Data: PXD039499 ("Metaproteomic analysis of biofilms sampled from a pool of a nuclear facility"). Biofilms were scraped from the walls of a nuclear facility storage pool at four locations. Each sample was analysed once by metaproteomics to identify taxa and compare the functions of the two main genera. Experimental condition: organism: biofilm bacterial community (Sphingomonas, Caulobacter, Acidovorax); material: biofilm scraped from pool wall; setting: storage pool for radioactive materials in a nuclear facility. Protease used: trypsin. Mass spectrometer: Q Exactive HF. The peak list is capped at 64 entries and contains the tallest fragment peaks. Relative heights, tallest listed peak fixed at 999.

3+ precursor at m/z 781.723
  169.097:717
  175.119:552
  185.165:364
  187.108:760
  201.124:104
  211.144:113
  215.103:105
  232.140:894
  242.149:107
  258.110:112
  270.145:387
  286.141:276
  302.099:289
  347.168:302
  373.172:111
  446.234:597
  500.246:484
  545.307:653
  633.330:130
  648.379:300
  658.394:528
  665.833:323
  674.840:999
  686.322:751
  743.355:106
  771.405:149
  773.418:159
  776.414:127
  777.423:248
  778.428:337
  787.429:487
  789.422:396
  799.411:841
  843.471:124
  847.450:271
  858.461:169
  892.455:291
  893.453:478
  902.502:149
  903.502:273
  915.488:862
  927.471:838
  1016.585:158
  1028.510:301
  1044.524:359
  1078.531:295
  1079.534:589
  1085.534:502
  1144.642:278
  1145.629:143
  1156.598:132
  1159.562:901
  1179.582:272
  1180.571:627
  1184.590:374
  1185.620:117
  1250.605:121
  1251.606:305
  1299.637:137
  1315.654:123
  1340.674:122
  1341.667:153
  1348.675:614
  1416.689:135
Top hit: RVEDWIQTGVDEGAELVVDGR, probability 99%
Mods: none
Formula: C100H159N29O36
Calculated mass: 2342.1503 Da
Explained intensity: 54%
Bonds covered: 17 of 20
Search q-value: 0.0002
Matched peaks:
  169.097:717 ?
  175.119:552 y(1)
  185.165:364 ?
  187.108:760 internal VD-CO
  201.124:104 ?
  211.144:113 ?
  215.103:105 internal VD
  232.140:894 y(2)
  242.149:107 internal IQ
  258.110:112 internal EGA
  270.145:387 ?
  286.141:276 ?
  302.099:289 internal DEG
  347.168:302 y(3)
  373.172:111 internal TGVD
  446.234:597 y(4)
  500.246:484 b(4)
  545.307:653 y(5)
  633.330:130 ?
  648.379:300 ?
  658.394:528 y(6)
  665.833:323 ?
  674.840:999 ?
  686.322:751 b(5)
  743.355:106 b(13) 2+
  771.405:149 ?
  773.418:159 ?
  776.414:127 ?
  777.423:248 ?
  778.428:337 ?
  787.429:487 y(7)
  789.422:396 ?
  799.411:841 b(6)
  843.471:124 ?
  847.450:271 ?
  858.461:169 y(8)
  892.455:291 ?
  893.453:478 ?
  902.502:149 ?
  903.502:273 ?
  915.488:862 y(9)
  927.471:838 b(7)
  1016.585:158 ?
  1028.510:301 b(8)
  1044.524:359 y(10)
  1078.531:295 ?
  1079.534:589 ?
  1085.534:502 b(9)
  1144.642:278 ?
  1145.629:143 ?
  1156.598:132 ?
  1159.562:901 y(11)
  1179.582:272 ?
  1180.571:627 ?
  1184.590:374 b(10)
  1185.620:117 ?
  1250.605:121 ?
  1251.606:305 ?
  1299.637:137 b(11)
  1315.654:123 y(13)
  1340.674:122 ?
  1341.667:153 ?
  1348.675:614 ?
  1416.689:135 y(14)
Likely also present: DLGMGALLGVSQGSVR, 2+, precursor 780.42. Ions: b(3) (286.14), y(6) (633.33), b(8) (771.41), y(8) (789.42), y(9) (902.50)